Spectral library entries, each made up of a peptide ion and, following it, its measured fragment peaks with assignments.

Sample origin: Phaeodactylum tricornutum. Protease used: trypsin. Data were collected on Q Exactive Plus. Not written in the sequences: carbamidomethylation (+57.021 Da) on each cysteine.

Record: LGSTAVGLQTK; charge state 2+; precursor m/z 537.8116
84.045	9	imm(Q-NH3)
84.081	17	imm(K-NH3)
86.097	100	imm(L/I)
101.071	9	imm(Q)
102.055	3	?
110.071	8	?
116.070	3	?
120.081	5	?
129.102	24	y(1)-H2O
130.086	5	y(1)-NH3
136.075	6	?
142.122	3	?
143.081	4	?
143.117	14	a(2)
145.060	3	GS internal
145.097	3	TA-CO internal
147.112	11	y(1)
161.092	4	ST-CO internal
171.076	7	ST-H2O internal
171.112	27	b(2)
173.092	5	TA internal
173.128	3	?
175.118	6	?
183.112	3	?
187.143	5	?
189.086	3	ST internal
197.128	3	?
199.180	6	?
204.134	3	?
210.086	3	?
212.102	3	?
215.138	3	?
224.102	3	?
227.174	3	?
228.097	4	?
228.133	2	AVG internal
230.149	4	a(3)
240.134	6	b(3)-H2O
242.113	6	?
242.149	4	LQ internal
248.160	9	y(2)
258.144	5	b(3)
299.135	6	?
299.171	4	GLQ internal
303.212	3	?
313.186	2	?
317.145	4	GSTA internal
323.168	3	?
341.181	4	b(4)-H2O
358.208	5	y(3)-H2O
359.190	7	b(4)
376.219	8	y(3)
394.207	2	?
400.222	4	?
489.305	3	y(4)
529.302	3	b(6)
546.323	32	y(5)
645.391	23	y(6)
646.405	4	?
716.428	17	y(7)
817.475	6	y(8)
904.510	6	y(9)
943.513	2	y(10)-H2O
961.528	12	y(10)
Confidence: 0.99

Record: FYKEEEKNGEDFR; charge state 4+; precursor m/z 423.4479
119.049	2	?
120.081	100	imm(F)
129.066	3	?
129.102	50	?
130.086	2	?
136.075	33	imm(Y)
141.102	1	?
143.117	1	?
147.044	1	?
147.112	3	?
158.092	3	y(1)-NH3
173.128	1	?
175.118	10	y(1)
190.097	1	?
195.112	2	?
213.122	1	?
231.097	2	EE-CO internal
235.105	1	?
240.133	7	KE-H2O internal
241.081	2	EE-H2O internal
247.142	2	?
258.143	2	KE internal
259.091	2	EE internal
275.138	2	?
283.143	5	a(2)
292.164	4	YK internal
305.159	3	y(2)-NH3
322.186	42	y(2)
387.186	1	KEE internal
421.208	2	YKE internal
433.214	1	y(7) 2+
437.212	9	y(3)
449.203	1	?
455.209	3	?
460.881	1	y(11) 3+
461.216	1	y(11) 3+ isotope
488.725	2	y(8)-H2O 2+
516.225	1	KEEE internal
540.246	1	?
544.233	2	?
548.243	1	y(4)-H2O
553.244	2	y(9)-H2O 2+
566.254	1	y(4)
603.315	1	?
605.261	1	y(5)-H2O
608.767	2	?
609.257	2	?
612.256	1	?
617.767	3	y(10)-H2O 2+
618.263	3	y(10)-NH3 2+
623.276	10	y(5)
626.772	3	y(10) 2+
690.821	2	y(11) 2+
719.304	1	y(6)-H2O
720.290	2	y(6)-NH3
737.318	10	y(6)
865.408	2	y(7)
931.357	1	?
994.457	1	y(8)
Confidence: 0.99